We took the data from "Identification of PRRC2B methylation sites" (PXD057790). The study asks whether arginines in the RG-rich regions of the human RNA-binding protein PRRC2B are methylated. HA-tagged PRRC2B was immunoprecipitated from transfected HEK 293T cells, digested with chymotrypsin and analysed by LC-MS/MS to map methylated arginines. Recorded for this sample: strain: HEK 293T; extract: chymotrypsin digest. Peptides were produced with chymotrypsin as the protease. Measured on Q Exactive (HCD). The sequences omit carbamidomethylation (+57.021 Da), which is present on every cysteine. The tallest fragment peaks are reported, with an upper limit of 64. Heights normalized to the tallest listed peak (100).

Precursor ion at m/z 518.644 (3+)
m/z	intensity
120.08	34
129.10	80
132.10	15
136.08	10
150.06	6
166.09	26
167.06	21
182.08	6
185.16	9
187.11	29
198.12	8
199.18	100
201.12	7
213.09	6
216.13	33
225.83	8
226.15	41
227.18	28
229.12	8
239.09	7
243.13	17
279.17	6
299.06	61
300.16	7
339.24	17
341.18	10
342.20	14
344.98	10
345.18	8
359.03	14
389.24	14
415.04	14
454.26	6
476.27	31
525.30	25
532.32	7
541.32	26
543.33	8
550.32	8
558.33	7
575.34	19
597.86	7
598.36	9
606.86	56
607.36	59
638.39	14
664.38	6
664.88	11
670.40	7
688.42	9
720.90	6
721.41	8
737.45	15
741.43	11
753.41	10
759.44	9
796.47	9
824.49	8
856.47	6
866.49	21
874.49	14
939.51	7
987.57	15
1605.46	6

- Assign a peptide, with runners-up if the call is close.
  * LLDPKIADLVSKEL (confidence 0.99)

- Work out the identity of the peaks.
  a2+ = 199.18, y11++ iso1 = 607.36, y11++ = 606.86, y4+ = 476.27, b2+ = 227.18, int(PKIAD) = 525.30, b8+ = 866.49, y5+ = 575.34, int(PKI) = 339.24, y2-H2O+ = 243.13, y9+ = 987.57, y1+ = 132.10, y8+ = 874.49, b3+ = 342.20, y3+ = 389.24, b12-H2O++ = 638.39, int(DPK) = 341.18, y11-NH3++ = 598.36, y6+ = 688.42, int(SKE) = 345.18, b5-NH3+ = 550.32, int(IAD) = 300.16, y11-H2O++ = 597.86, y10++ = 558.33, int(LDPK) = 454.26, y8-H2O+ = 856.47, y5-H2O++ = 279.17, y12++ = 664.38

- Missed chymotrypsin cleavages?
  The peptide has 3, after L1, L2 and L9.

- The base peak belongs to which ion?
  m/z 199.18 is assigned as a2+, that is, the first 2 residues (LL), charge 1+, minus CO.

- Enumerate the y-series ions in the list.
  y1, y3, y4, y5, y6, y8, y9, y10, y11 and y12.

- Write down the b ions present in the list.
  b2, b3 and b8.